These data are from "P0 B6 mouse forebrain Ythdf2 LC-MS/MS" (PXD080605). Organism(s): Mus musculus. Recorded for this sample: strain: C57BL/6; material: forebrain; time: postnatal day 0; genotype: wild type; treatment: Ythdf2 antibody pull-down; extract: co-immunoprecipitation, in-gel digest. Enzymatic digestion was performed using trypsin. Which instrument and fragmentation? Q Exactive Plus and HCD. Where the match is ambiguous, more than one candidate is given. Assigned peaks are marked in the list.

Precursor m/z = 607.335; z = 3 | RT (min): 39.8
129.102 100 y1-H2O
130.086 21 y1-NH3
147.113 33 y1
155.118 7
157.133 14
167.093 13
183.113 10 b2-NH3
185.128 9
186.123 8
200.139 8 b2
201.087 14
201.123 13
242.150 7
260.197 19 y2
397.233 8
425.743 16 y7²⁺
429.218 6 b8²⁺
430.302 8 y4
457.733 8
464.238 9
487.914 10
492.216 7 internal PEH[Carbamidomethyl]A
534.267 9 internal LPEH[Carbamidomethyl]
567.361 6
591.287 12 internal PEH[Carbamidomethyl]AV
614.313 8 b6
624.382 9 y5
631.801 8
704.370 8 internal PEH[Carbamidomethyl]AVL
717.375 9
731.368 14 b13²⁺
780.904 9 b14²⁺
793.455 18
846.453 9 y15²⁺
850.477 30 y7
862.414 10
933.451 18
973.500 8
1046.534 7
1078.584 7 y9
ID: KAEVEGKDLPEH[Carbamidomethyl]AVLK 0.30; alternatively KAEVEGKDLPE[Carbamidomethyl]HAVLK 0.20; alternatively KAEVEGKD[Carbamidomethyl]LPEHAVLK 0.20
Neutral mass: 1818.983 Da